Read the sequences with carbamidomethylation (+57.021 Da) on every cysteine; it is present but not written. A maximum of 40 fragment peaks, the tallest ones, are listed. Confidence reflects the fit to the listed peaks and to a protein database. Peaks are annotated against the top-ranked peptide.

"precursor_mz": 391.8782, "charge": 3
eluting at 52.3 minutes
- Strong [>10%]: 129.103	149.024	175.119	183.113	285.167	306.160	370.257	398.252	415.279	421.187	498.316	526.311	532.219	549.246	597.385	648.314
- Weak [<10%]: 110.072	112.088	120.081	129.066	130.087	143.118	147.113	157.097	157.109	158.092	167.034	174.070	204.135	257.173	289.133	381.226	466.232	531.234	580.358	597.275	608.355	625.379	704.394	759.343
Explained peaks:
y1 +R: 175.119
y2 +M: 306.160
y3 +D: 421.187
y4 +Q: 549.246
y5 +V: 648.314
b2 +RQ: 285.167
b3 +L: 398.252
b4 +Q: 526.311
b5 +V: 625.379
y1-H2O: 157.109
y1-NH3: 158.092
y2-NH3: 289.133
y4-H2O: 531.234
y4-NH3: 532.219
y6-NH3: 759.343
b3-NH3: 381.226
b5-NH3: 608.355
a2: 257.173
a3: 370.257
a4: 498.316
a5: 597.385
R-NH3 immonium: 112.088
ID: RQLQVQDMR
ID confidence: 0.99
Other contenders: n/a
Molecular formula: C47H84N18O15S
Theoretical neutral mass: 1172.6084 Da
Cleavages seen: 7 of 8
Source protein: Rootletin (CROCC, Q5TZA2)
Residues: 531-539
Order taken from the database: R1-Q2

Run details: Species of origin: Homo sapiens. Recorded for this sample: strain: HEK293T; material: cells; method: Q Exactive, data-dependent MS/MS. Digestion of the proteins employed trypsin. Tandem mass spectra were obtained by HCD.